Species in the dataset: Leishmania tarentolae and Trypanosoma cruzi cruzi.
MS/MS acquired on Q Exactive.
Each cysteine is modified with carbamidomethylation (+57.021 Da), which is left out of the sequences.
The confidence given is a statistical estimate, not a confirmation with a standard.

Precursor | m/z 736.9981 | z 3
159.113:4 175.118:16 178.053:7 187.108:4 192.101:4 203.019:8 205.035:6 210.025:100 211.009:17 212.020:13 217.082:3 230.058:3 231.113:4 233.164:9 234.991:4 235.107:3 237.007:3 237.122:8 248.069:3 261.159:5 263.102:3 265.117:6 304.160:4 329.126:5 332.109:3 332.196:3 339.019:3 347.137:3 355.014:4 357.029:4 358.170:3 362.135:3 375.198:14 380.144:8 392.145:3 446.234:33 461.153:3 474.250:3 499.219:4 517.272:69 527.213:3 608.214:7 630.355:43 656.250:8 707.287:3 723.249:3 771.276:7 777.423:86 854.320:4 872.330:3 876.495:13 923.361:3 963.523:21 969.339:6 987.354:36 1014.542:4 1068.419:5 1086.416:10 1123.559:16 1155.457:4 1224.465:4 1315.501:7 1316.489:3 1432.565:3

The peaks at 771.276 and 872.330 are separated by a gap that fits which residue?
Difference 101.054, in line with threonine (T) (residue mass 101.048).

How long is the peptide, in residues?
Residue count: 19.

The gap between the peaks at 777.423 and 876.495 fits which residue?
Spacing 99.072 -> valine (V), residue mass 99.068.

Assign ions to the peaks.
175.12 [y1 +R], 304.16 [y2 +E], 375.20 [y3 +A], 446.23 [y4 +A], 517.27 [y5 +A], 630.36 [y6 +L], 777.42 [y7 +F], 876.50 [y8 +V], 963.52 [y9 +S], 1123.56 [y10 +C], 265.12 [b2 +YT], 380.14 [b3 +D], 527.21 [b4 +F], 656.25 [b5 +E], 771.28 [b6 +D], 872.33 [b7 +T], 987.35 [b8 +D], 1086.42 [b9 +V], 1432.57 [b12 +CSV], 358.17 [y3-NH3], 362.14 [b3-H2O], 854.32 [b7-H2O], 969.34 [b8-H2O], 1068.42 [b9-H2O], 237.12 [a2], 499.22 [a4], 159.11 [SV-CO internal], 187.11 [SV internal], 217.08 [TD internal], 230.06 [CS-H2O internal], 233.16 [FL-CO internal], 235.11 [DF-CO internal], 248.07 [CS internal], 261.16 [FL internal], 263.10 [DF internal], 329.13 [VCS-H2O internal], 332.11 [DTD internal], 332.20 [FLA internal], 347.14 [VCS internal], 392.15 [DFE internal], 461.15 [EDTD internal]

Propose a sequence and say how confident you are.
YTDFEDTDVCSVFLAAAER
Assignment confidence: very strong
Other candidates: nothing close

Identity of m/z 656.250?
m/z 656.250 corresponds to b5, i.e. the first 5 residues (YTDFE), charge 1+.